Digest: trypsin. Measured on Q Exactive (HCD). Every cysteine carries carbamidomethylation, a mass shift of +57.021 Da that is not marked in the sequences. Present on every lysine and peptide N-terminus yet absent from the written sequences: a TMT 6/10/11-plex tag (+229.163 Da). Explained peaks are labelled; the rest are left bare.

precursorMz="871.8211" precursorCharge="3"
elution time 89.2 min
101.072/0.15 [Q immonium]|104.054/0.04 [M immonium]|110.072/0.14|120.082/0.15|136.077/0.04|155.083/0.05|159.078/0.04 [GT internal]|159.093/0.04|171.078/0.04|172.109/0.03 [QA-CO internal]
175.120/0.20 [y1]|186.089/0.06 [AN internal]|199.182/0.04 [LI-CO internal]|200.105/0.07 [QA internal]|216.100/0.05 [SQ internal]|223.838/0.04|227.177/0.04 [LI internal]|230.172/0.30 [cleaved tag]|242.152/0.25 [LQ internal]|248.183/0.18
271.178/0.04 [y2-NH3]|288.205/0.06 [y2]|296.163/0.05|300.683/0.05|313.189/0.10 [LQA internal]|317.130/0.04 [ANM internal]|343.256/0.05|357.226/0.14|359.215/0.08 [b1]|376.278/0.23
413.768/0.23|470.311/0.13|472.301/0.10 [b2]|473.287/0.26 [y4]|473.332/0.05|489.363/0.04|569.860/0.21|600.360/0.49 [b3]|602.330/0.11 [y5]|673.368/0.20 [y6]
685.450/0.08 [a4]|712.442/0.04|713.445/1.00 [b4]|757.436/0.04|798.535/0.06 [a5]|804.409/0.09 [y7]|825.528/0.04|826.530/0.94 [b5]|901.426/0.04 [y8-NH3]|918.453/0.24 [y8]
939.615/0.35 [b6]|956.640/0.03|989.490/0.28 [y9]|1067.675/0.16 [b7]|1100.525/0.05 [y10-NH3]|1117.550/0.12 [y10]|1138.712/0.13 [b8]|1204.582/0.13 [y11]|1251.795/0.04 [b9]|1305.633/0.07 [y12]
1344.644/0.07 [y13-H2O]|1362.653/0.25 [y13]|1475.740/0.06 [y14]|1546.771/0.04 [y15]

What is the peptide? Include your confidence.
ELQLILQALGTSQANMAEGQLR (90%)

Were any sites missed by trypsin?
No, none.

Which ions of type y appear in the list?
y1, y2, y4, y5, y6, y7, y8, y9, y10, y11, y12, y13, y14 and y15.